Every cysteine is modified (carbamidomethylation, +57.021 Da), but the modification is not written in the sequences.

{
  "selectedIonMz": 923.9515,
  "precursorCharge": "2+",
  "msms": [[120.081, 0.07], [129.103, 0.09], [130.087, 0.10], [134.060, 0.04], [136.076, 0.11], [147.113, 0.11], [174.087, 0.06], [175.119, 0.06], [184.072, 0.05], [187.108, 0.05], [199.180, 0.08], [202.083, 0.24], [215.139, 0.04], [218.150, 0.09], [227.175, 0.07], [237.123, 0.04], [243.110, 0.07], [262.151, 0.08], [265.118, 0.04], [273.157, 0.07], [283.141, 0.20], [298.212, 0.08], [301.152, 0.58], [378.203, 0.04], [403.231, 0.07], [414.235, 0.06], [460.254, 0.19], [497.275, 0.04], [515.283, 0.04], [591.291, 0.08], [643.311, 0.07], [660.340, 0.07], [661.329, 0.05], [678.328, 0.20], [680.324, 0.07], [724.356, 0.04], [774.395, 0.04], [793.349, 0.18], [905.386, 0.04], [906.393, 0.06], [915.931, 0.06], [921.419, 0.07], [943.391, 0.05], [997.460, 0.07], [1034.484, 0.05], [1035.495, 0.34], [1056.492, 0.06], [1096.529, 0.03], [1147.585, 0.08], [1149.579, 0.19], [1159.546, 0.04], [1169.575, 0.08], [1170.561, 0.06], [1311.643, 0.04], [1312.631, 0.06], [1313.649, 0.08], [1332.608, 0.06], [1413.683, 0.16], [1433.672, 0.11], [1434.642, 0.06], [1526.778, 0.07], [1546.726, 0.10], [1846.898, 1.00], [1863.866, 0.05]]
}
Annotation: none
Best hit: no confident match
Measured neutral mass: 1845.888 Da

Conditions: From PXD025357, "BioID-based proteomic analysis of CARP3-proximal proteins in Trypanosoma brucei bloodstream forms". Derived from Trypanosoma brucei. Experimental condition: material: cells; time: bloodstream form. Proteins were cut into peptides with trypsin. The experiment used Q Exactive as its mass spectrometer. Multiply charged fragments may be listed at their singly charged m/z, since the data were charge-deconvoluted.